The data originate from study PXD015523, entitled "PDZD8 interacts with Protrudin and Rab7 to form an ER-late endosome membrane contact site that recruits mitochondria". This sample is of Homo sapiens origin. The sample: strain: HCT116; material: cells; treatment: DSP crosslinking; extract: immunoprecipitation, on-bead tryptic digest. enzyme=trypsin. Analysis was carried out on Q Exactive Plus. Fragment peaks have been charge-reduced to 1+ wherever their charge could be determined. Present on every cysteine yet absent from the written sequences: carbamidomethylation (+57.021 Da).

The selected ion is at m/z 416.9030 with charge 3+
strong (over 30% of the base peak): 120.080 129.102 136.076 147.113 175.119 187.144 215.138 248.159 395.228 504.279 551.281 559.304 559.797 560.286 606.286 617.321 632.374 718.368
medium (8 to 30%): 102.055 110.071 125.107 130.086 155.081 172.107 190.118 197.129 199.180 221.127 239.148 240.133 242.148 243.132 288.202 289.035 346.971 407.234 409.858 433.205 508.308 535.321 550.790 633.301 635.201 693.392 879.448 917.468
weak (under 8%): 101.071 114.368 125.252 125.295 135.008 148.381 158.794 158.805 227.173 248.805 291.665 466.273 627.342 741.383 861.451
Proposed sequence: LQKGEANIFTK (99%)
Mods: none
Formula: C56H93N15O17
Calculated monoisotopic mass: 1247.6874 Da
Mass error: -0.2 ppm
Intensity explained: 43%
Source protein: Serine/threonine-protein kinase RIO2 (RIOK2, Q9BVS4)
Residues the ladder does not order: L1-Q2, G4-E5
Annotation: 101.071 (imm. Q), 102.055 (imm. E), 120.080 (imm. F), 129.102 (y1-H2O), 130.086 (y1-NH3), 147.113 (y1), 242.148 (b2), 248.159 (y2), 395.228 (y3), 504.279 (y9^2), 508.308 (y4), 559.304 (y10-H2O^2), 559.797 (y10-NH3^2), 627.342 (b6), 693.392 (y6), 741.383 (b7), 861.451 (y8-H2O), 879.448 (y8)